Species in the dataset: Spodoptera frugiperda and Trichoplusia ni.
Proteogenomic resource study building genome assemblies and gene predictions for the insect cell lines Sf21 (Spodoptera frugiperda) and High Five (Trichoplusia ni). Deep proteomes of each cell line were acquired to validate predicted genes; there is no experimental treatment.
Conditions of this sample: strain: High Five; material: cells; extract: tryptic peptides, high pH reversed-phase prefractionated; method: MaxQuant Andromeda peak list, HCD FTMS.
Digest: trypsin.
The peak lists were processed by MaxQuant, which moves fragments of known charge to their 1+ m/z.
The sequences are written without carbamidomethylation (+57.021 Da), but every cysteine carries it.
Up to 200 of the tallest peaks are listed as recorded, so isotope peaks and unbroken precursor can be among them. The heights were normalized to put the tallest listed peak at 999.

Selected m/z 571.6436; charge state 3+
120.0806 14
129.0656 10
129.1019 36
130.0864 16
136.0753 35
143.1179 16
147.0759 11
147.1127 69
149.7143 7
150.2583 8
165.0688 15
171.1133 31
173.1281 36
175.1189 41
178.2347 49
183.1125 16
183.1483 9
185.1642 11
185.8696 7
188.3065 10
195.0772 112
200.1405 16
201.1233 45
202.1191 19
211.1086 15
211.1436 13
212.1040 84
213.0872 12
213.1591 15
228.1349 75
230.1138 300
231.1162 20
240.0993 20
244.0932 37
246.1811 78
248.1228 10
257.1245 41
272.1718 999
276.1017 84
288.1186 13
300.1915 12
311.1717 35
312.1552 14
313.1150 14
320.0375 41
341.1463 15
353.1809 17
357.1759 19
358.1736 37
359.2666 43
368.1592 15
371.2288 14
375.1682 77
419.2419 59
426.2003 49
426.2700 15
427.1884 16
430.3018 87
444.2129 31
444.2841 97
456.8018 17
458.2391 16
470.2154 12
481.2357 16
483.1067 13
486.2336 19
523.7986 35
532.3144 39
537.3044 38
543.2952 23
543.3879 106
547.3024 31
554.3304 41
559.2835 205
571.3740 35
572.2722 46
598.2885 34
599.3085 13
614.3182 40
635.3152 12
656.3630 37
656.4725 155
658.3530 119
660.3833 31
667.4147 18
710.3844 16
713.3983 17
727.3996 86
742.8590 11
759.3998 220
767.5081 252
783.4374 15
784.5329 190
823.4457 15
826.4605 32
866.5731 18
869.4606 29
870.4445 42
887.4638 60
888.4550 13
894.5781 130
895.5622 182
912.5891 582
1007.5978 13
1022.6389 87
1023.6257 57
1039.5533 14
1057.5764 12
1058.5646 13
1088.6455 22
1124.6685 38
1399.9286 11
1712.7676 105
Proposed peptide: INESLVAVQTVTADPR
Probability: 99%
Alternatives: none close
Calculated mass: 1711.9105 Da
Mass error: -0.9 ppm
Bonds covered: 12 of 15
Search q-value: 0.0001
Peak assignments:
175.1189	y1
200.1405	a2
211.1086	b2-NH3
228.1349	b2
272.1718	y2
288.1186	internal TAD
300.1915	internal SLV
357.1759	b3
371.2288	internal SLVA
426.2003	b4-H2O
427.1884	b4-NH3
444.2129	b4
458.2391	y4
559.2835	y5
656.3630	b6
658.3530	y6
727.3996	b7
759.3998	y7
826.4605	b8
887.4638	y8
1039.5533	y10-H2O
1057.5764	y10